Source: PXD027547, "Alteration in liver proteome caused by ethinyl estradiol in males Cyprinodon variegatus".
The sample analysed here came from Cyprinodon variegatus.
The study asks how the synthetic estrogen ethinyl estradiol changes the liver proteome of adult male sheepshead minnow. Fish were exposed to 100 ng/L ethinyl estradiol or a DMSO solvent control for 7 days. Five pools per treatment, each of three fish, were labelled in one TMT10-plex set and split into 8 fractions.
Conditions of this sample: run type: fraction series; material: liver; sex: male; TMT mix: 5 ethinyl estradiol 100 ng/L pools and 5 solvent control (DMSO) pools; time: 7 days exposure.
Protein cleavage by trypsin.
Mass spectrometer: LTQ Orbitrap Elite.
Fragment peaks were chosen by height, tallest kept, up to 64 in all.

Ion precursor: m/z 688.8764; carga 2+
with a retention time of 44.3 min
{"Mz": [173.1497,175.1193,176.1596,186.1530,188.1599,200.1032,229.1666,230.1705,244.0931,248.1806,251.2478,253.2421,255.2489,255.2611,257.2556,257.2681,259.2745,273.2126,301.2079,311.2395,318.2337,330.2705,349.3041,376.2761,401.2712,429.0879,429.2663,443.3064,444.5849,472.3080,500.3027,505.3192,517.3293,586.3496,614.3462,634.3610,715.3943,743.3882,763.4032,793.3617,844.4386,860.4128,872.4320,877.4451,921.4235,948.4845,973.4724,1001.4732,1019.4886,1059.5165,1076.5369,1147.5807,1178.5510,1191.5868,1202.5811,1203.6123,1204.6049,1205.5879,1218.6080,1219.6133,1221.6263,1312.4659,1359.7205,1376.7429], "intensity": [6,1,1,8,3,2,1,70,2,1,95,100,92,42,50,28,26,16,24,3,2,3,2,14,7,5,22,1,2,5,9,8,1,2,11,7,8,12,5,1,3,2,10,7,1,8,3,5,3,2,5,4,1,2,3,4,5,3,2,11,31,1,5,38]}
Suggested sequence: (+229.16)-AQANEEEK(+229.16)
Chance of being right: 99%
Alternative assignments: none in contention
PTMs: a TMT 6/10/11-plex tag on the N-terminus and a TMT 6/10/11-plex tag on K8; Formula: C52[13C]8H99N13[15N]2O21; Intensity explained: 35%; Bond coverage: 7 of 7; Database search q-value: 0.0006; Source protein: Cofilin 1 (A0A3Q2ED30); Location: 23-30; Observed mass: 1375.738 Da; Residues whose order the peaks leave open: none
Annotated peaks:
whole tag: 230.17
a1: 273.21
b1: 301.21
y1: 376.28
a2: 401.27
b2: 429.27
a3: 472.31
b3: 500.30
y2: 505.32
a4: 586.35
b4: 614.35
y3: 634.36
a5: 715.39
b5: 743.39
y4: 763.40
a6: 844.44
y5-NH3: 860.41
b6: 872.43
y5: 877.45
y6: 948.48
a7: 973.47
b7: 1001.47
y7-NH3: 1059.52
y7: 1076.54
p: 1376.74